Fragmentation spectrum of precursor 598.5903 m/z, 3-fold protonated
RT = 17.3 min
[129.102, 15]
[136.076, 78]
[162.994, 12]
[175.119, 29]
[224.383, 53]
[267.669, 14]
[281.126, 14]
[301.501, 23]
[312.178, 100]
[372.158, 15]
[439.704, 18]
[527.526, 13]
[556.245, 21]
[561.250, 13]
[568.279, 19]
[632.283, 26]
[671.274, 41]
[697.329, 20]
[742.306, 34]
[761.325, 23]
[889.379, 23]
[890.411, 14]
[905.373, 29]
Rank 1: M(+15.99)RQEAEQYADEDHR
Match confidence: 99%
Modifications: oxidation on M1 | Theoretical neutral mass: 1792.7435 Da | Mass error: +3.1 ppm | Matched intensity: 72% | Source protein: Chaperone protein DnaK (dnaK, A0ABY6IB50) | Species: Streptomyces peucetius | Observed mass: 1792.749 Da
Assigned peaks: 136.076 is imm. Y, 175.119 is y1, 281.126 is b4^2, 312.178 is y2, 372.158 is b6-H2O^2, 556.245 is y4, 561.250 is b4, 632.283 is b5, 671.274 is y5, 697.329 is b6-CH4SO, 742.306 is y6, 761.325 is b6, 889.379 is b7, 905.373 is y7

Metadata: The analysed material came from Streptomyces peucetius subsp. caesius. Digested with trypsin. For these measurements the instrument was Q Exactive HF and fragmentation was done by HCD.